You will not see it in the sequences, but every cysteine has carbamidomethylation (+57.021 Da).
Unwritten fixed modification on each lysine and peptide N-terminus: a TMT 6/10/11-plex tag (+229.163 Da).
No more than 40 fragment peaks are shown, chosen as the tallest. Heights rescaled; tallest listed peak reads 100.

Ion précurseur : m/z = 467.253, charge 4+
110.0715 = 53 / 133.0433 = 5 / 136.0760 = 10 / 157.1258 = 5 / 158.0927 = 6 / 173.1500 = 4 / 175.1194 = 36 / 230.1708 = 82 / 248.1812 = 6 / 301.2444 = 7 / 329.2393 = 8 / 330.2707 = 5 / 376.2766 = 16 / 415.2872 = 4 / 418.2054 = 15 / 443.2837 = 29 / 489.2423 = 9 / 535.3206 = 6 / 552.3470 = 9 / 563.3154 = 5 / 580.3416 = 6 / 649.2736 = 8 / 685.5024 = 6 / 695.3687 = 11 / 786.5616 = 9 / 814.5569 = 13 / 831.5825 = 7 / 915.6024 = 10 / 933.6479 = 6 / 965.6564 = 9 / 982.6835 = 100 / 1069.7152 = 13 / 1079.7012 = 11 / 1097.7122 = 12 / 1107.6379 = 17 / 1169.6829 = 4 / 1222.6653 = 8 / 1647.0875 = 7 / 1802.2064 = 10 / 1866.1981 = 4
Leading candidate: VNHN(deam)KYM(ox)VTER
Match confidence: 98%
Not ruled out: none close
Chemical formula: C75[13C]8H134N20[15N]2O24S; Monoisotopic mass: 1864.9871 Da; Source protein: 5'-3' exonuclease PLD3 (PLD3, Q8IV08); Taxon: Homo sapiens; Neutral mass: 1864.983 Da
Annotation: 230.1708 [whole tag], 110.0715 [Imm-H], 175.1194 [y1], 443.2837 [b2], 1107.6379 [y7-CH4SO], 695.3687 [b4], 136.0760 [Imm-Y], 552.3470 [a3], 329.2393 [b1], 1222.6653 [y8-CH4SO], 301.2444 [a1], 580.3416 [b3], 158.0927 [y1-NH3], 563.3154 [b3-NH3], 415.2872 [a2]

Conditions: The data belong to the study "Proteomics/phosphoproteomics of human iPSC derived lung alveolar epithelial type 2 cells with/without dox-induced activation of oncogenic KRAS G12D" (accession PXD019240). The sample derives from Homo sapiens. Recorded for this sample: strain: iPSC line with NKX2-1 GFP and SFTPC tdTomato reporters; material: iPSC-derived alveolar epithelial type 2 cells; genotype: doxycycline-inducible KRAS G12D in AAVS1; extract: whole proteome; tmt mix: doxycycline vs vehicle. Digestion: trypsin. Run on Q Exactive HF-X. Fragment m/z values are singly charged equivalents where a charge could be assigned, and as recorded otherwise.